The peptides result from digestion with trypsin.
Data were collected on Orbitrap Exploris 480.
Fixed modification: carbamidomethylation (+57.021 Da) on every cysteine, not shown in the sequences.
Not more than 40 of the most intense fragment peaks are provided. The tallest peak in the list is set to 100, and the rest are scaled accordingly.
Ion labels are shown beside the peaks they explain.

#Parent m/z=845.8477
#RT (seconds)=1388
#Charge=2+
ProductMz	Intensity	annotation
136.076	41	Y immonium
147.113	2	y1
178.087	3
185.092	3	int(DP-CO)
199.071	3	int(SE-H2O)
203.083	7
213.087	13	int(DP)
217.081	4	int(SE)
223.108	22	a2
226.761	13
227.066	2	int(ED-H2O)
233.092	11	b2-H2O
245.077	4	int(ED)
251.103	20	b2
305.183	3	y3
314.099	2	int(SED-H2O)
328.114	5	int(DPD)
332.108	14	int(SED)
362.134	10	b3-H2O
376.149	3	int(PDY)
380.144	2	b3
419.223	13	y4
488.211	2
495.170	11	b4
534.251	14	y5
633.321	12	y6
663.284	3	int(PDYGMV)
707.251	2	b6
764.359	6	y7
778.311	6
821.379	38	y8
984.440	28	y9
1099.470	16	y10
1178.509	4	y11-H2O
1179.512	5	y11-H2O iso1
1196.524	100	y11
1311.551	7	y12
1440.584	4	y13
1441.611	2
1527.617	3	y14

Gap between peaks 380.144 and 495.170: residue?
Gap of 115.026 observed, consistent with residue mass 115.027 for aspartate (D).

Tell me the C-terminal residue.
Lysine, K.

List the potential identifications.
YSEDPDYGMVDNGTK (confidence 99%)

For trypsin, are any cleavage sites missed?
No, none.

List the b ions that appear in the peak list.
b2, b3, b4 and b6.

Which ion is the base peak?
m/z 1196.524, ion y11, the last 11 residues (PDYGMVDNGTK), charge 1+.